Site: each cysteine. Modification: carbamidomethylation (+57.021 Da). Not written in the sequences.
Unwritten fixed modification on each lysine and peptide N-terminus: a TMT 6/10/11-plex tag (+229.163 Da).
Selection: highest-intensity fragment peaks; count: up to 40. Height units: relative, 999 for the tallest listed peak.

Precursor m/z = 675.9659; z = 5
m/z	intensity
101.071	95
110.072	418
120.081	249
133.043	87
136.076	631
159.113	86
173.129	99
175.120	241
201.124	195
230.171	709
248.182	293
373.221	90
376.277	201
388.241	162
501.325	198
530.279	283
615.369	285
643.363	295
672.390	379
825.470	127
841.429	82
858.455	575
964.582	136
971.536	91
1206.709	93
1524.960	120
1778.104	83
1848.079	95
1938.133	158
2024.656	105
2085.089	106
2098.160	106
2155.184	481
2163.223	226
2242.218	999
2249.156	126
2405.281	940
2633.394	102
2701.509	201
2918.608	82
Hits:
1. ASLNGADIYSGCCTLKIEYAKPTR: 0.99
Mods: only the fixed ones
Elemental formula: C139[13C]12H246N35[15N]3O44S2
Calculated mass: 3374.7935 Da
Precursor error: -0.1 ppm
Bond coverage: 16 of 23
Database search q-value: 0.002
Protein's organism: Homo sapiens
Observed mass: 3374.793 Da
Assignments: imm(C(cam)) (133.043), imm(Y) (136.076), internal SL-28 (173.129), y1 (175.120), internal SL (201.124), intact tag (230.171), y3 (373.221), b2 (388.241), b3 (501.325), b4 (615.369), b5 (672.390), b7-17 (841.429), b7 (858.455), y6 (964.582), b8 (971.536), y8 (1206.709), y11 (1778.104), y12 (1938.133), y13 (2098.160), y14 (2155.184), y15 (2242.218), y16 (2405.281), y18 (2633.394)

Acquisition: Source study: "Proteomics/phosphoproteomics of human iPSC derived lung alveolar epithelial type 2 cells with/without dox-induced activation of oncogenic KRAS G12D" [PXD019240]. Organism(s): Homo sapiens. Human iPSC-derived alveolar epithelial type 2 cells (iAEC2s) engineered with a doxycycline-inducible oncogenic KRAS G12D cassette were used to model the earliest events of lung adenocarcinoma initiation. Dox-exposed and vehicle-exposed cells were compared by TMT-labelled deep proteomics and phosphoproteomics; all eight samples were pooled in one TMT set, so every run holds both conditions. Sample details: strain: iPSC line with NKX2-1 GFP and SFTPC tdTomato reporters; material: iPSC-derived alveolar epithelial type 2 cells; genotype: doxycycline-inducible KRAS G12D in AAVS1; extract: whole proteome; tmt mix: doxycycline vs vehicle. Digestion enzyme: trypsin. Data were collected on Q Exactive HF-X. The software merged each recognised isotope cluster into one peak at charge 1.